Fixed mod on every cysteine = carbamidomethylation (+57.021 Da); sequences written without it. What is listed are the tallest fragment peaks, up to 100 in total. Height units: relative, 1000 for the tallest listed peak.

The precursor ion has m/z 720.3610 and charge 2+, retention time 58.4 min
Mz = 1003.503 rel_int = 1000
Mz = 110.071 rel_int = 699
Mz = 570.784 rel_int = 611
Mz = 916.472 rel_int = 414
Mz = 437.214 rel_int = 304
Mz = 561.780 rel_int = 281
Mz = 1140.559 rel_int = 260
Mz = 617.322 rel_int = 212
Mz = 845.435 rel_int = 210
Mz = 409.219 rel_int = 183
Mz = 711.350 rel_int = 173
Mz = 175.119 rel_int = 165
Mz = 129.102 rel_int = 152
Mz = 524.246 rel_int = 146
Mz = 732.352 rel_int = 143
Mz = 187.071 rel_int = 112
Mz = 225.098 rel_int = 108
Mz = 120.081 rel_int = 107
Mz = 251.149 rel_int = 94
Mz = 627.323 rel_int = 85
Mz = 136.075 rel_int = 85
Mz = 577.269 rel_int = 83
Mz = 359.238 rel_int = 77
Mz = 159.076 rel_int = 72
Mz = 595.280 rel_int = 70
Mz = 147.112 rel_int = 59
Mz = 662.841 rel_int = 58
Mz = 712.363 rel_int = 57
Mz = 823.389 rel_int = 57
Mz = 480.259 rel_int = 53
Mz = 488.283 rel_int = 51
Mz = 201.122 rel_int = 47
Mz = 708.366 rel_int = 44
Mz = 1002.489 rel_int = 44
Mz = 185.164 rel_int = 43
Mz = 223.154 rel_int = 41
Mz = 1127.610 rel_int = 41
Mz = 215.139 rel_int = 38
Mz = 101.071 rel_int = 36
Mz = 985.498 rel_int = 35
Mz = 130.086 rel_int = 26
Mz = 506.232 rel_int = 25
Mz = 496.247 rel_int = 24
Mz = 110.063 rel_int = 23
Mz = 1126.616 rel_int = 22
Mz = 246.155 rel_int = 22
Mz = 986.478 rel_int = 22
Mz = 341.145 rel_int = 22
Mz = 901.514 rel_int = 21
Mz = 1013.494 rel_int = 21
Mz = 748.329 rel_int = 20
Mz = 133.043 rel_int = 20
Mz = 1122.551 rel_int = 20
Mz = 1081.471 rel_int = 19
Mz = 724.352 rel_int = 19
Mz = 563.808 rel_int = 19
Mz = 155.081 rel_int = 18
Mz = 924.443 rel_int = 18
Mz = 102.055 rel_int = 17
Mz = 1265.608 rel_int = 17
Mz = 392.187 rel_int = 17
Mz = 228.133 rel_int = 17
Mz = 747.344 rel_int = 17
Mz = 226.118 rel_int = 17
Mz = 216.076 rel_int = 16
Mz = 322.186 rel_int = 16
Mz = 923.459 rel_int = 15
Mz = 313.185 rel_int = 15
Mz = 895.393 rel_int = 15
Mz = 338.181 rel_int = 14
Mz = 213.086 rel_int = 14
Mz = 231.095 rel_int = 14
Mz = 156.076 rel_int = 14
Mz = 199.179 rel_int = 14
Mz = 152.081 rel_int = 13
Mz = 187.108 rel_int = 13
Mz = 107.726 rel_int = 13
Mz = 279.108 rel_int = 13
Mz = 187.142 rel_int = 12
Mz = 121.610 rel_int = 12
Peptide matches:
#1 DALHSALDEELAR	very high, 99%
Modified residues: none; Calculated monoisotopic mass: 1438.7052 Da; Intensity explained: 83%; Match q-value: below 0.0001; From protein: Pyruvate dehydrogenase E1 component subunit beta (100120848, A0A7M7LM47); Position in protein: 35-47; Species: Nasonia vitripennis; Residues the ladder does not order: none
Fragment assignments:
* 102.055 = imm(E)
* 110.071 = imm(H)
* 159.076 = a2
* 175.119 = y1
* 187.071 = b2
* 223.154 = int(LH-CO)
* 225.098 = int(HS)
* 246.155 = y2
* 251.149 = int(LH)
* 322.186 = int(ALH)
* 338.181 = int(LHS)
* 359.238 = y3
* 409.219 = a4
* 437.214 = b4
* 488.283 = y4
* 496.247 = a5
* 506.232 = b5-H2O
* 524.246 = b5
* 561.780 = y10-H2O++
* 570.784 = y10++
* 577.269 = b6-H2O
* 595.280 = b6
* 617.322 = y5
* 627.323 = y11++
* 662.841 = y12++
* 708.366 = b7
* 711.350 = precursor-H2O++
* 732.352 = y6
* 823.389 = b8
* 845.435 = y7
* 916.472 = y8
* 985.498 = y9-H2O
* 986.478 = y9-NH3
* 1003.503 = y9
* 1081.471 = b10
* 1122.551 = y10-H2O
* 1140.559 = y10
* 1265.608 = b12

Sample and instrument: The sample under study is from Nasonia vitripennis. The digesting enzyme was trypsin. Analysis was carried out on Q Exactive HF.